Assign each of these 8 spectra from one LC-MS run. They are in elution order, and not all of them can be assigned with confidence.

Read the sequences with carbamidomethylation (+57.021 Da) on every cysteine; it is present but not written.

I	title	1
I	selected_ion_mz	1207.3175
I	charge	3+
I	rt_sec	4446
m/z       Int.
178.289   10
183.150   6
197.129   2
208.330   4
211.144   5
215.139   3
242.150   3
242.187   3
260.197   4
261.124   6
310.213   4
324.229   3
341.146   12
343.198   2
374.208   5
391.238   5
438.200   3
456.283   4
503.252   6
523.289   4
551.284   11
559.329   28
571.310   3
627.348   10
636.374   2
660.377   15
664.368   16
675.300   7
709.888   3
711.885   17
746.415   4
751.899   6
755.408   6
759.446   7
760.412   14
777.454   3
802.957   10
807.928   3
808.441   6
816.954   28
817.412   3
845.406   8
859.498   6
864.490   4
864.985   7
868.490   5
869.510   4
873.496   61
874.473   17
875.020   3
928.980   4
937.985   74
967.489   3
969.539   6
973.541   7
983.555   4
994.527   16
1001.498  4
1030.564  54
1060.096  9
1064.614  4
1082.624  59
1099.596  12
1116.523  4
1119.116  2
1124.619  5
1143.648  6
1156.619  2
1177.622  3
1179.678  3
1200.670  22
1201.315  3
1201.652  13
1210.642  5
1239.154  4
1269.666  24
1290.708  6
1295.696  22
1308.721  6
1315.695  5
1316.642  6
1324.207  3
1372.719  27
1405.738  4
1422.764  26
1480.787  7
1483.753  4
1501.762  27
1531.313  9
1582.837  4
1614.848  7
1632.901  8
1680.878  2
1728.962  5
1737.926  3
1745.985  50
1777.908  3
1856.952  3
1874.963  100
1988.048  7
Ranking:
1) ITLQN[Deamidated]GKLNVPENPIIPYIEGDGIGVDVTPAMLK (prob. 95%)
Assignments:
int. PI-CO: 183.150
b2-H2O: 197.129
int. PI: 211.144
b2: 215.139
int. LQ: 242.150
y2-H2O: 242.187
y2: 260.197
int. PY: 261.124
b3-H2O: 310.213
int. PII: 324.229
int. PEN: 341.146
int. TLQ: 343.198
y3-NH3: 374.208
y3: 391.238
int. PENP: 438.200
b4: 456.283
int. PYIE: 503.252
int. PENPI: 551.284
y5: 559.329
b5: 571.310
y6: 660.377
int. PENPII: 664.368
int. PYIEGD: 675.300
b13++: 711.885
b14-NH3++: 751.899
y7: 759.446
b14++: 760.412
y16++: 807.928
b15-NH3++: 808.441
b15++: 816.954
b16-H2O++: 864.490
b16-NH3++: 864.985
b8: 869.510
b16++: 873.496
y8: 874.473
y18-H2O++: 928.980
y18++: 937.985
y9: 973.541
b9: 983.555
y19++: 994.527
y10: 1030.564
b19++: 1060.096
b10-H2O: 1064.614
b10: 1082.624
y21++: 1099.596
b20++: 1124.619
y11: 1143.648
y22++: 1156.619
b11: 1179.678
y12: 1200.670
precursor-H2O+++: 1201.315
precursor-NH3+++: 1201.652
b22++: 1210.642
b23++: 1239.154
y24++: 1269.666
b12-H2O: 1290.708
b24++: 1295.696
b12: 1308.721
y13: 1315.695
b25++: 1324.207
y14: 1372.719
b13-NH3: 1405.738
b13: 1422.764
b28++: 1480.787
y15-H2O: 1483.753
y15: 1501.762
b29++: 1531.313
y30++: 1582.837
y16: 1614.848
b15: 1632.901
b32++: 1680.878
b16-NH3: 1728.962
b16: 1745.985
y17: 1777.908
y18-H2O: 1856.952
y18: 1874.963
y19: 1988.048

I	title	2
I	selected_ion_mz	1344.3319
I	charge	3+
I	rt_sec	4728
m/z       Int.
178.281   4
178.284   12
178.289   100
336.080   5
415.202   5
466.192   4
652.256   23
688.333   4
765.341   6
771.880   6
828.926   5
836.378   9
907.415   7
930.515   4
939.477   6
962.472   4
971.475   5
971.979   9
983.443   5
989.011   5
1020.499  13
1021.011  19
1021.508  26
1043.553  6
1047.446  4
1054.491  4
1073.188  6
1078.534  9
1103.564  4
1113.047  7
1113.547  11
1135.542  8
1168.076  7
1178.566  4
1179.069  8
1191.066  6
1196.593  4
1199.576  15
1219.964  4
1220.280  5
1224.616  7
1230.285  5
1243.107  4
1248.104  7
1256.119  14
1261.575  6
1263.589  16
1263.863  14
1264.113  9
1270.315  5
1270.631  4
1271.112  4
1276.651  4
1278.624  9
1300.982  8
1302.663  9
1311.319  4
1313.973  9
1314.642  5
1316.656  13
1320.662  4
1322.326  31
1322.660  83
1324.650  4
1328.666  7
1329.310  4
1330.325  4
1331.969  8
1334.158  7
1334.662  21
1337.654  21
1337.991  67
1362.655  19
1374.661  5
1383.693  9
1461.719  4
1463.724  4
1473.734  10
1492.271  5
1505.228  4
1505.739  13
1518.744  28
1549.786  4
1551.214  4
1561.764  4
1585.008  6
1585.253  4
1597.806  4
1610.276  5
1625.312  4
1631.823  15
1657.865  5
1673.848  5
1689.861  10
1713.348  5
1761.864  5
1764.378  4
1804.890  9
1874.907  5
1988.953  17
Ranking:
1) ELEAAM[Oxidation]RDDTILVSIMHVNNEIGVVQDIAAIGEMCR picked at isotope +2 (prob. 99%)
Assignments:
y3: 466.192
y5: 652.256
y6: 765.341
b14-H2O++: 771.880
y7: 836.378
y8: 907.415
b17-H2O++: 962.472
b17++: 971.475
b17++ isotope: 971.979
b9-CH4SO: 983.443
y9: 1020.499
b18++: 1021.011
b18++ isotope: 1021.508
b9: 1047.446
y20++: 1113.047
y20++ isotope: 1113.547
y21++: 1178.566
y21++ isotope: 1179.069
b21-NH3++: 1191.066
b21++: 1199.576
b22++: 1256.119
b11: 1261.575
y11: 1263.589
y23++: 1278.624
precursor-CH4SO+++: 1322.326
precursor-CH4SO+++ isotope: 1322.660
b24++: 1334.158
b24++ isotope: 1334.662
precursor-H2O+++: 1337.654
precursor-NH3+++: 1337.991
y12: 1362.655
b12: 1374.661
b25++: 1383.693
y13: 1461.719
b13: 1473.734
b27++: 1505.228
b27++ isotope: 1505.739
y14: 1518.744
y15: 1631.823
b15: 1673.848
b16: 1804.890
y17: 1874.907
y18: 1988.953

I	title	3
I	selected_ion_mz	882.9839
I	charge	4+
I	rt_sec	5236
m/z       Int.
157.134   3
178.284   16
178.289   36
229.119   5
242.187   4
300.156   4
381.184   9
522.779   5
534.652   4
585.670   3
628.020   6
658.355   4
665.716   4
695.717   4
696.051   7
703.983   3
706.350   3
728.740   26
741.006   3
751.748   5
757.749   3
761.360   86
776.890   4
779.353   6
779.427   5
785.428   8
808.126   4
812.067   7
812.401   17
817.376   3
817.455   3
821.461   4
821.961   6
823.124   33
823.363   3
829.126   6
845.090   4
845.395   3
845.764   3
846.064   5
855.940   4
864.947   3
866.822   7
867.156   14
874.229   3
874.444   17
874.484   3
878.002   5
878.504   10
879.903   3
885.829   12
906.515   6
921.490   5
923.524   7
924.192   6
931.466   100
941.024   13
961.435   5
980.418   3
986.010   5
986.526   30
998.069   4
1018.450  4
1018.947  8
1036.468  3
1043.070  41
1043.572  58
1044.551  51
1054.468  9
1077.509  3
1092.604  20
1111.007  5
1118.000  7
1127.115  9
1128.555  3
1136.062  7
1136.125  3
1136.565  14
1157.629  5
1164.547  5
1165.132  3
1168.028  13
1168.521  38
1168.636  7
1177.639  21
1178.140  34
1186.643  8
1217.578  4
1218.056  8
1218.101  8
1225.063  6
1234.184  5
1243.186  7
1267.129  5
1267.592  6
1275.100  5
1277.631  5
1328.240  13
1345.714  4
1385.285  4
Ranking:
1) DLPQGSRPLLVSHGIALGCLVSTILGLPAW[Dioxidation]AER (prob. 35%)
Assignments:
b2: 229.119
y6++: 381.184
y9++: 522.779
b17+++: 585.670
b20+++: 695.717
b20+++ isotope: 696.051
b21+++: 728.740
b22+++: 757.749
y6: 761.360
b16++: 821.461
b16++ isotope: 821.961
b24+++: 829.126
b25+++: 866.822
b25+++ isotope: 867.156
y7: 874.444
b17++: 878.002
b17++ isotope: 878.504
b26+++: 885.829
b18++: 906.515
b27+++: 923.524
y8: 931.466
b19++: 986.526
b20++: 1043.070
b20++ isotope: 1043.572
y9: 1044.551
b21++: 1092.604
b22-H2O++: 1127.115
b22++: 1136.125
y10: 1157.629
b23-H2O++: 1177.639
b23-NH3++: 1178.140
b23++: 1186.643
b24-H2O++: 1234.184
b24++: 1243.186
b26++: 1328.240
y12: 1345.714

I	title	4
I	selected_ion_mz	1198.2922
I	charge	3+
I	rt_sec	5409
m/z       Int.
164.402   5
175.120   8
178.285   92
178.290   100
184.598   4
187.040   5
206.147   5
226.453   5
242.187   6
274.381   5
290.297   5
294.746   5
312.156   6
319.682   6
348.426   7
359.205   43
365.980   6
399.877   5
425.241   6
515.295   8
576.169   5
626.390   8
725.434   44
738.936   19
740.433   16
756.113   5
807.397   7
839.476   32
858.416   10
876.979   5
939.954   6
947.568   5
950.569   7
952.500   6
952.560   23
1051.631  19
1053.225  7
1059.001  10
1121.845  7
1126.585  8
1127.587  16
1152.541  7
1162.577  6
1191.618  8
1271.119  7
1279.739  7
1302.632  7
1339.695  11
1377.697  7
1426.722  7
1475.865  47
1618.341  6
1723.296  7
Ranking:
1) GVISK[Formyl]INPIEDM[Oxidation]PYDENGTPVDIVLNPLGVPSR (prob. 30%)
2) [Formyl]-GVISKINPIEDM[Oxidation]PYDENGTPVDIVLNPLGVPSR (prob. 5%)
Positional isomers that this scan does not fully resolve.
Assignments, assuming the first:
y1: 175.120
a3: 242.187
int. PVD: 312.156
y3: 359.205
int. PVDI: 425.241
y5: 515.295
b6: 626.390
y7: 725.434
b7: 740.433
y8: 839.476
b9: 950.569
y9: 952.560
y10: 1051.631
y21++: 1126.585
y12: 1279.739
b25++: 1377.697
y14: 1475.865

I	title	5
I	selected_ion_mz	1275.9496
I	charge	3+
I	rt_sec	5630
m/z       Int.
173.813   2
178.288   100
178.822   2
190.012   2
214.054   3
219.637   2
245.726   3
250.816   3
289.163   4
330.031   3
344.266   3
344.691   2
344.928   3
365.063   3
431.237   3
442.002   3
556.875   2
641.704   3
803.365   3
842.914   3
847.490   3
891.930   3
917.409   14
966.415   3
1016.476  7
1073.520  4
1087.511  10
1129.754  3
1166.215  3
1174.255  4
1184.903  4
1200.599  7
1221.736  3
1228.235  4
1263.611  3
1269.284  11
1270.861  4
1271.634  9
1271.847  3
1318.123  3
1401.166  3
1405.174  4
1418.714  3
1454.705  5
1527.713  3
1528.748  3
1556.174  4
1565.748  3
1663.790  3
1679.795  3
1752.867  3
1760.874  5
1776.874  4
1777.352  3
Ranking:
1) MLVSSDKLSNDPMN[Deamidated]VIDWVNM[Oxidation]FALAVNEENAAGGR picked at isotope +1 (prob. 25%)
2) MLVSSDKLSNDPM[Oxidation]NVIDWVNMFALAVNEENAAGGR picked at isotope +2 (prob. 20%)
3) M[Oxidation]LVSSDKLSNDPMNVIDWVNMFALAVNEENAAGGR picked at isotope +2 (prob. 20%)
4) MLVSSDKLSNDPMNVIDWVNM[Oxidation]FALAVNEENAAGGR picked at isotope +2 (prob. 10%)
Assignments, assuming the first:
y3: 289.163
b4: 431.237
y8: 803.365
y9: 917.409
y10: 1016.476
b19++: 1073.520
y11: 1087.511
y12: 1200.599
y13: 1271.634
y24++: 1318.123
b25++: 1405.174
y14: 1418.714
b26++: 1454.705
y15: 1565.748
y16: 1679.795

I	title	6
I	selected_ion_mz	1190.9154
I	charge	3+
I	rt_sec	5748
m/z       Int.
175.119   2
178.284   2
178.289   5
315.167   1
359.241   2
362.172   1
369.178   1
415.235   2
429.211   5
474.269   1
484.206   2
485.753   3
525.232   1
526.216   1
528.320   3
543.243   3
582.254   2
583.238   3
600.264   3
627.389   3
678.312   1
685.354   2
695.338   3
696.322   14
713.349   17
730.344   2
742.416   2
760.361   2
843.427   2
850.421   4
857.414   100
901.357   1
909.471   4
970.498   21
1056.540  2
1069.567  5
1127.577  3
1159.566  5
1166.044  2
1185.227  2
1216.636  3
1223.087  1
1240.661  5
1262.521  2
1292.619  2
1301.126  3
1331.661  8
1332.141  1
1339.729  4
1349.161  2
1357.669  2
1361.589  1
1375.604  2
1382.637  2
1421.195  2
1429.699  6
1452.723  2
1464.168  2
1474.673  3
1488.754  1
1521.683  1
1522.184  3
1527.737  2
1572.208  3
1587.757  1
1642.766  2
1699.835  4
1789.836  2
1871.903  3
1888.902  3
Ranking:
1) EAN[Deamidated]NLGIPVFAIVDTNSDPDGVDFVIPGNDDAIR (prob. 70%)
2) EANN[Deamidated]LGIPVFAIVDTNSDPDGVDFVIPGNDDAIR (prob. 25%)
Positional isomers that this scan does not fully resolve.
Assignments, assuming the first:
y1: 175.119
y3: 359.241
int. VDF: 362.172
int. PDGV: 369.178
int. PVFA: 415.235
y8++: 429.211
y4: 474.269
int. PDGVD: 484.206
y9++: 485.753
b5-H2O: 525.232
b5-NH3: 526.216
int. PVFAI: 528.320
b5: 543.243
b6-H2O: 582.254
b6-NH3: 583.238
b6: 600.264
int. PVFAIV: 627.389
a7: 685.354
b7-H2O: 695.338
b7-NH3: 696.322
b7: 713.349
y7: 760.361
y16++: 850.421
y8: 857.414
b9: 909.471
y9: 970.498
b10: 1056.540
y10: 1069.567
b11: 1127.577
y22++: 1166.044
y11: 1216.636
b12: 1240.661
y12: 1331.661
b13: 1339.729
y27-NH3++: 1421.195
y27++: 1429.699
y16: 1699.835
b18: 1871.903

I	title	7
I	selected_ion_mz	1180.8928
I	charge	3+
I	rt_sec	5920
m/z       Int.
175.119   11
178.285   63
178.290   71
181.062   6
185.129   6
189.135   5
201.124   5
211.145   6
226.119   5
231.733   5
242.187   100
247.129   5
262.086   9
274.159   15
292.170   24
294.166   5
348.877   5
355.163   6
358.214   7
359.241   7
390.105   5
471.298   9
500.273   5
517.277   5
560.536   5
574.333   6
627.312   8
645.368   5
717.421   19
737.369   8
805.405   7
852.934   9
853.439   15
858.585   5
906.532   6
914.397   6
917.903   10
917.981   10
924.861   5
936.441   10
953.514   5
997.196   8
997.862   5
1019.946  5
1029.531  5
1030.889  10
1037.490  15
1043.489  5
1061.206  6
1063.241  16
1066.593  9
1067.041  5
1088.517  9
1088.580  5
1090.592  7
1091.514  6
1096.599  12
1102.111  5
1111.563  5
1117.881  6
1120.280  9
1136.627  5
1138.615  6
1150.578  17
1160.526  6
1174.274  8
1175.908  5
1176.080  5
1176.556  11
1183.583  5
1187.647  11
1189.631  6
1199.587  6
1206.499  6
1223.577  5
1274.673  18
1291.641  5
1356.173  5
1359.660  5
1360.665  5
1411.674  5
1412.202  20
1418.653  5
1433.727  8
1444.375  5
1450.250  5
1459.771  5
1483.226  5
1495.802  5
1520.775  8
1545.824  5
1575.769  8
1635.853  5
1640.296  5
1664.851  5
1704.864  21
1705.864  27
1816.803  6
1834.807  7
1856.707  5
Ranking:
1) NM[Oxidation]PESPEIFEQAMSNLPDAFSPQLLFLDADR picked at isotope +2 (prob. 55%)
Assignments:
y1: 175.119
b2: 262.086
y15++: 852.934
y15++ isotope: 853.439
b8: 914.397
y9: 1090.592
y10: 1187.647
y11: 1274.673
y24-H2O++: 1360.665
y15: 1704.864
y15 isotope: 1705.864
b16-H2O: 1816.803
b16: 1834.807

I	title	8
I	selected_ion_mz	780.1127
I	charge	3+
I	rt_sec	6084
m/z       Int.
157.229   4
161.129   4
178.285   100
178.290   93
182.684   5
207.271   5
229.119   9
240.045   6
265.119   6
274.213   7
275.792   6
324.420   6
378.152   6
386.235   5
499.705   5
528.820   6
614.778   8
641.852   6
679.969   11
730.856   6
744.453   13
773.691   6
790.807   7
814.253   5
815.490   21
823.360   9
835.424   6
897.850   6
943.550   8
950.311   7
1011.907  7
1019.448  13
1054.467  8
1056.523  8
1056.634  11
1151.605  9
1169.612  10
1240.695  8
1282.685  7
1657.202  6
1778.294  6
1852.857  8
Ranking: not identified

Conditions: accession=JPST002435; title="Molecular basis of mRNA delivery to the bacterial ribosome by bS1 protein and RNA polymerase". Species of origin: Escherichia coli. Experimental condition: fraction: peptide SEC fraction 5. The digest was prepared with trypsin. The measurements used Orbitrap Fusion Lumos as the mass spectrometer and HCD for fragmentation.